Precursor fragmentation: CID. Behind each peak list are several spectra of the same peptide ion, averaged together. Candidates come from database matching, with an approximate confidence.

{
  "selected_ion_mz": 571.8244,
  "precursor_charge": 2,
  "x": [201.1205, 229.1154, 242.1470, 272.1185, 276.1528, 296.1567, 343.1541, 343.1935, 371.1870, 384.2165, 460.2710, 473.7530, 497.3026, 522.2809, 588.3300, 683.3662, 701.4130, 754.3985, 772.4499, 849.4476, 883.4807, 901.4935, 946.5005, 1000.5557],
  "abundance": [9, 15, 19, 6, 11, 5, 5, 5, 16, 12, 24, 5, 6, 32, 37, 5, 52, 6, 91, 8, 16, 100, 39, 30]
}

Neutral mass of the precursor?
Computed: 1141.634 Da. Method: (m/z − 1.00728) × 2.

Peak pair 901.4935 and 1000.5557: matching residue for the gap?
Observed difference: 99.0622. Matching residue: valine (V). Residue mass: 99.0684.

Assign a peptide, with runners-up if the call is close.
* AAVEALQAIEK 99%

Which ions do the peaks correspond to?
y2 276.1528
y4 460.2710
y5 588.3300
y6 701.4130
y7 772.4499
y8 901.4935
y9 1000.5557
b3 242.1470
b4 371.1870
b7 683.3662
b8 754.3985
y8-H2O 883.4807
a4 343.1935
int. VE-CO 201.1205
int. VE 229.1154
int. ALQA 384.2165

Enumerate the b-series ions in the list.
b3, b4, b7 and b8.

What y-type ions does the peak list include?
y2, y4, y5, y6, y7, y8 and y9.

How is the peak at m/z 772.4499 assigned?
The annotation at m/z 772.4499 is y7, which stands for the last 7 residues (ALQAIEK), charge 1+.